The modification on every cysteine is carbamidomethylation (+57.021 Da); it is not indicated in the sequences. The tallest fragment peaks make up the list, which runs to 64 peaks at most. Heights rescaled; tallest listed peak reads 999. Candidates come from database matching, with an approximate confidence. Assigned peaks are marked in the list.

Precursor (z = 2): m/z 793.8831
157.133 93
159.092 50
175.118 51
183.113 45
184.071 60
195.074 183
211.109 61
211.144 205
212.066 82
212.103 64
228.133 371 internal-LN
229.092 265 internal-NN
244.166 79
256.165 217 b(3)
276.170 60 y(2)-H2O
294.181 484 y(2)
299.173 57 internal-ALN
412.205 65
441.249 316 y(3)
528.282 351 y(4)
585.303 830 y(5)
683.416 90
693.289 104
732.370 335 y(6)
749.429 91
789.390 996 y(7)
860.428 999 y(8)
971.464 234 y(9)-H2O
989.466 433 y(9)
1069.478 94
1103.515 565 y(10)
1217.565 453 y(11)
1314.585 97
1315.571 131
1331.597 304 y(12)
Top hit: AALNNNEAGFGSFFK, probability 0.99
Modified residues: none | Calculated mass: 1585.7525 Da | Mass error: -0.5 ppm | Intensity explained: 82% | Bond coverage: 11 of 14 | From protein: Lipopolysaccharide biosynthetic protein LpxO2 (lpxO2, Q9I522) | Stretches of unproven order: A1-L3, F14-K15

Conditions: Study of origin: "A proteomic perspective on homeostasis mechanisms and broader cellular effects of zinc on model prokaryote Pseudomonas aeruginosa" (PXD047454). Biological source: Pseudomonas aeruginosa PAO1. The sample: material: cells; medium: M9 minimal medium; time: 16 h (mid-log phase). Proteolysis was carried out with trypsin. The peptides were measured on Q Exactive.